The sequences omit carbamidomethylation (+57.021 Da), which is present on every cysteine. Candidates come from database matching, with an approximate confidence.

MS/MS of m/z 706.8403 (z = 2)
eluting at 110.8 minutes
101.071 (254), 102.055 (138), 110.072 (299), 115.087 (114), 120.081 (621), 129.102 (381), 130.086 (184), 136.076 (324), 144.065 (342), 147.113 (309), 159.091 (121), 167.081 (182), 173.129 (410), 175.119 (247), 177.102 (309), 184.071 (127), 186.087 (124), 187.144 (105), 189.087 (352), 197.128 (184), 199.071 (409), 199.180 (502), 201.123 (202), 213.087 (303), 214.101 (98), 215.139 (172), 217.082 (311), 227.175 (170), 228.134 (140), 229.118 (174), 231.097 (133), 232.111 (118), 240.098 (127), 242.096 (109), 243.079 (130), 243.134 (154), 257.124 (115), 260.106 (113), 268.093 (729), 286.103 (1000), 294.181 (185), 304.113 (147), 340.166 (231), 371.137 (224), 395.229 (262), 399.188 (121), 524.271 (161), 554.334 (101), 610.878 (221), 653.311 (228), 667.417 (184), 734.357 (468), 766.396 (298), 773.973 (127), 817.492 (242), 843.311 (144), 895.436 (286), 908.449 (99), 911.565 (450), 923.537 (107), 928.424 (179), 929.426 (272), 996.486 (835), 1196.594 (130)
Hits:
  DTSITEIEETFK 99%
Modified residues: none
Molecular formula: C61H97N13O25
Calculated mass: 1411.6719 Da
Species: Dicentrarchus labrax
Measured neutral mass: 1411.666 Da
Order not shown by the fragments: D1-T2
Identified fragments:
imm. E: 102.06
imm. F: 120.08
y1-H2O: 129.10
y1-NH3: 130.09
y1: 147.11
a2: 189.09
b2-H2O: 199.07
b2: 217.08
b3-H2O: 286.10
y2: 294.18
b3: 304.11
y3: 395.23
b4-H2O: 399.19
y4: 524.27
y5: 653.31
y6: 766.40
y7: 895.44
y8: 996.49
y10: 1196.59

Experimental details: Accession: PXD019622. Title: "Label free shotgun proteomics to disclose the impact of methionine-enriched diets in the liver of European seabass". Species of origin: Dicentrarchus labrax. Sample details: material: liver; time: 85 days of feeding. Proteolytic enzyme: trypsin. Spectra from Q Exactive.